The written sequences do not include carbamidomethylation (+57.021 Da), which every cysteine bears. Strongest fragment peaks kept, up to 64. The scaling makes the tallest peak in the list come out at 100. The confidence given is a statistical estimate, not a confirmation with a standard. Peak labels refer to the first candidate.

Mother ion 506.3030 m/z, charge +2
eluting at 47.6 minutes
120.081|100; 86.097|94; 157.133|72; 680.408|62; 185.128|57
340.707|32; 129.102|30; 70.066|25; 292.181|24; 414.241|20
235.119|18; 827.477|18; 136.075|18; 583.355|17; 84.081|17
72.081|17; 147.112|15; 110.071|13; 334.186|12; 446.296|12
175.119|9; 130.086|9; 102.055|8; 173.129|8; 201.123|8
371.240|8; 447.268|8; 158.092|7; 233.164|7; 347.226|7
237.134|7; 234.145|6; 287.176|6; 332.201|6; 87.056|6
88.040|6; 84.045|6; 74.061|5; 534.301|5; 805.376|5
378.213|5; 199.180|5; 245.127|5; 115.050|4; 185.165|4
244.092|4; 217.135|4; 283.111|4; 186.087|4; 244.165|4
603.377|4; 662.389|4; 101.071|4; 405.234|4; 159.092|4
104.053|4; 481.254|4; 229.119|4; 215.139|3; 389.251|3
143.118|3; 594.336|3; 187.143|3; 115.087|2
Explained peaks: y1 (147.112), y2 (234.145), y3 (347.226), y4 (446.296), y5 (583.355), y5++ (292.181), y6 (680.408), y6++ (340.707), y7 (827.477), y7++ (414.241), b2 (185.128), y1-H2O (129.102), y1-NH3 (130.086), y4-NH3++ (215.139), y7-H2O++ (405.234), a2 (157.133), LS-CO internal (173.129), LS internal (201.123), FP-CO internal (217.135), PH internal (235.119), HV internal (237.134), FP internal (245.127), PHV internal (334.186), PHVL internal (447.268), FPHV internal (481.254), PHVLS internal (534.301), imm. P (70.066), imm. V (72.081), imm. K-NH3 (84.081), imm. L/I (86.097), imm. H (110.071), imm. F (120.081)
Peptide call: ALFPHVLSK
How sure: almost certain, 99%
Molecular formula: C49H78N12O11 | Calculated mass: 1010.5913 Da | Error: +0.1 ppm | Intensity explained: 81% | Organism: Nasonia vitripennis | Observed mass: 1010.591 Da | Order taken from the database: A1-L2

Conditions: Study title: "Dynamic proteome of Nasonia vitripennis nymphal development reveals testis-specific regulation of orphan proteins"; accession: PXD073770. Organism of origin: Nasonia vitripennis. Peptides were generated by digestion with trypsin. Data acquired on Q Exactive HF.